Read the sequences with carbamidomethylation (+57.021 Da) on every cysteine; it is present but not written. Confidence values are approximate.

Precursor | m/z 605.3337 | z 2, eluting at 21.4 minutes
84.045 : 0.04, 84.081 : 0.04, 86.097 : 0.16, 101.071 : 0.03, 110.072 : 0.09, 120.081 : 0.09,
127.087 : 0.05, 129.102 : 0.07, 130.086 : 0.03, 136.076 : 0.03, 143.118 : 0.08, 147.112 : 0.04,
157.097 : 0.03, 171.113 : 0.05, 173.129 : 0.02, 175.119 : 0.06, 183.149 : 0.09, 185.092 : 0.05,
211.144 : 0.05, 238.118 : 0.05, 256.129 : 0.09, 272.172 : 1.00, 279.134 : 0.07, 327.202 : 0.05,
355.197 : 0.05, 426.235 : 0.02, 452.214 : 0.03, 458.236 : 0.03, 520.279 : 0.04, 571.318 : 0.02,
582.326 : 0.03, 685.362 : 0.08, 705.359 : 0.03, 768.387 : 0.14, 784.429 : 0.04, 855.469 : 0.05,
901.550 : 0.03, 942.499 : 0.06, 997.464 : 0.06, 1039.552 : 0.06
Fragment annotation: y1 = 175.119, y2 = 272.172, y4 = 458.236, y5 = 571.318, y6 = 685.362, y7 = 784.429, y8 = 855.469, y9 = 942.499, y10 = 1039.552, y10^2+ = 520.279, b2 = 171.113, b4 = 355.197, b5 = 426.235, a2 = 143.118, a4 = 327.202, internal PS-CO = 157.097, internal PS = 185.092, internal APS-H2O = 238.118, internal APS = 256.129, internal PSAVNL = 582.326, Imm-L/I = 86.097
Candidates, best first:
1. VAPSAVNLADPR (99%)
Chemical formula: C52H88N16O17 | Monoisotopic mass: 1208.6513 Da | Precursor error: +1.2 ppm | Matched intensity: 67% | Protein match: Serine/arginine repetitive matrix protein 2 (SRRM2, Q9UQ35) | Species: Homo sapiens | Order not shown by the fragments: V1-A2, A9-D10

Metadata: Species sampled: Homo sapiens. The sample: run type: fraction series; strain: Hep3B; material: cells; health: hepatocellular carcinoma; method: Q Exactive, data-dependent LC-MS/MS; fraction: fraction 3. Fragmented by HCD.